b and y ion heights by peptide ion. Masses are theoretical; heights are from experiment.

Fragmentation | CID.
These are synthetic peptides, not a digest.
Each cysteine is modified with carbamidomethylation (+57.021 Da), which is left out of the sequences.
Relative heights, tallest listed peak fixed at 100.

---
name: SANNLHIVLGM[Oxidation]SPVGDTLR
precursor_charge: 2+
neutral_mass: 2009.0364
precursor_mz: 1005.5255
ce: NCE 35
ions:
  288.20: 1  # y2
  387.16: 1  # b4
  389.25: 17  # y3
  496.25: 1  # y9++
  500.25: 9  # b5
  504.28: 3  # y4
  510.29: 1  # b10++
  524.76: 1  # y10++
  561.30: 11  # y5
  581.30: 1  # y11++
  637.31: 39  # b6
  660.37: 2  # y6
  687.38: 1  # y13++
  725.38: 1  # b14++
  750.39: 68  # b7
  755.91: 19  # y14++
  757.42: 31  # y7
  812.45: 5  # y15++
  844.45: 33  # y8
  849.46: 59  # b8
  861.93: 1  # b17++
  869.47: 10  # y16++
  918.47: 5  # b18++
  962.54: 71  # b9
  991.49: 10  # y9
  1019.56: 11  # b10
  1048.51: 86  # y10
  1161.59: 68  # y11
  1166.60: 12  # b11
  1253.63: 18  # b12
  1260.66: 100  # y12
  1350.68: 1  # b13
  1373.75: 45  # y13
  1449.75: 8  # b14
  1506.77: 2  # b15
  1510.80: 32  # y14
  1621.80: 12  # b16
  1623.89: 4  # y15
  1722.85: 1  # b17
  1737.93: 1  # y16
  1835.93: 4  # b18

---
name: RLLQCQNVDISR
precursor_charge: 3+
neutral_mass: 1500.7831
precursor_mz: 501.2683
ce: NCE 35
ions:
  175.12: 1  # y1
  245.63: 1  # y4++
  256.17: 5  # b4++
  262.15: 7  # y2
  270.19: 2  # b2
  295.17: 2  # y5++
  336.19: 9  # b5++
  352.19: 3  # y6++
  375.24: 14  # y3
  383.28: 10  # b3
  400.22: 20  # b6++
  416.22: 2  # y7++
  457.24: 40  # b7++
  490.26: 100  # y4
  496.23: 1  # y8++
  506.77: 2  # b8++
  511.34: 16  # b4
  560.26: 3  # y9++
  564.28: 11  # b9++
  589.33: 21  # y5
  616.81: 2  # y10++
  620.83: 9  # b10++
  664.34: 3  # b11++
  671.37: 4  # b5
  673.35: 1  # y11++
  703.37: 20  # y6
  799.42: 4  # b6
  831.43: 3  # y7
  913.47: 4  # b7
  991.46: 1  # y8
  1012.54: 1  # b8
  1127.56: 1  # b9

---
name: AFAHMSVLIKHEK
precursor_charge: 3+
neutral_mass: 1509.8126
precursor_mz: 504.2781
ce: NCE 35
ions:
  147.11: 1  # y1
  207.11: 1  # y3++
  214.11: 1  # b4++
  219.11: 13  # b2
  271.16: 2  # y4++
  276.16: 3  # y2
  290.15: 3  # b3
  323.14: 1  # b6++
  327.70: 4  # y5++
  384.24: 5  # y6++
  413.21: 14  # y3
  427.21: 6  # b4
  429.22: 3  # b8++
  433.78: 3  # y7++
  477.29: 12  # y8++
  485.76: 5  # b9++
  541.31: 10  # y4
  542.81: 10  # y9++
  558.25: 3  # b5
  611.34: 37  # y10++
  618.34: 6  # b11++
  645.28: 3  # b6
  646.86: 100  # y11++
  654.39: 11  # y5
  682.86: 24  # b12++
  720.40: 8  # y12++
  744.35: 8  # b7
  767.48: 7  # y6
  857.43: 7  # b8
  866.55: 1  # y7
  953.58: 2  # y8
  970.52: 4  # b9
  1084.62: 2  # y9
  1098.61: 1  # b10